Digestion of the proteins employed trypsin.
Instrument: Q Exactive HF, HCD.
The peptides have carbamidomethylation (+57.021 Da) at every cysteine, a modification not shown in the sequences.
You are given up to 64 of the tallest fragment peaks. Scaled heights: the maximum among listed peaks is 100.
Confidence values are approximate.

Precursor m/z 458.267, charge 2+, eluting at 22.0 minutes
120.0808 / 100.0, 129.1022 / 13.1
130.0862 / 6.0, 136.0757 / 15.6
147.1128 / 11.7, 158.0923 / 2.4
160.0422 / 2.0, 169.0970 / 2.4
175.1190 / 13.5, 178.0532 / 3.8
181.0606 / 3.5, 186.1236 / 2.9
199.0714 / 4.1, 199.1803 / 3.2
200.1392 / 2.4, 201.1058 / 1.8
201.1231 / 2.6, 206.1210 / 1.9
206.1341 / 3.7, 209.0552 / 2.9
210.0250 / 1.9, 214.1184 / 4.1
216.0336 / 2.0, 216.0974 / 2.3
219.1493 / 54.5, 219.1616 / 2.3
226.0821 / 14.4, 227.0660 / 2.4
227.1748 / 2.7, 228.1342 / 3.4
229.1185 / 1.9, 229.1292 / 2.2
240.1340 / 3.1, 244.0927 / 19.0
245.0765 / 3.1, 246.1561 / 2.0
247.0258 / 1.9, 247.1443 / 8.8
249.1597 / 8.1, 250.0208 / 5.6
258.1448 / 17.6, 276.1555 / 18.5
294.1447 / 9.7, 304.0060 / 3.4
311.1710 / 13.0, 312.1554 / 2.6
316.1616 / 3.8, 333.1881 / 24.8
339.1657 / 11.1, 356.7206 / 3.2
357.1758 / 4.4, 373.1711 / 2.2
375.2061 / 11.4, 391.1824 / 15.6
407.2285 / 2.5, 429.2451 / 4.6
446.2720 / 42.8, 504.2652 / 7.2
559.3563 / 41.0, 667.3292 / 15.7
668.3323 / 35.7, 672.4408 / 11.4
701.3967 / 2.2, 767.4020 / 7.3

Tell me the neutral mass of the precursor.
It is 914.519 Da, since (m/z − 1.00728) × 2 gives that value.

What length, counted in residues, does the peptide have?
8 residues long.

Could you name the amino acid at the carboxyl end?
Arginine, symbol R.

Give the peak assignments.
175.1190: y1 +R, 246.1561: y2 +A, 333.1881: y3 +S, 446.2720: y4 +L, 559.3563: y5 +L, 672.4408: y6 +I, 244.0927: b2 +EN, 357.1758: b3 +I, 158.0923: y1-NH3, 229.1292: y2-NH3, 316.1616: y3-NH3, 429.2451: y4-NH3, 226.0821: b2-H2O, 227.0660: b2-NH3, 339.1657: b3-H2O, 216.0974: a2

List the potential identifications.
* ENILLSAR [confident, 99%]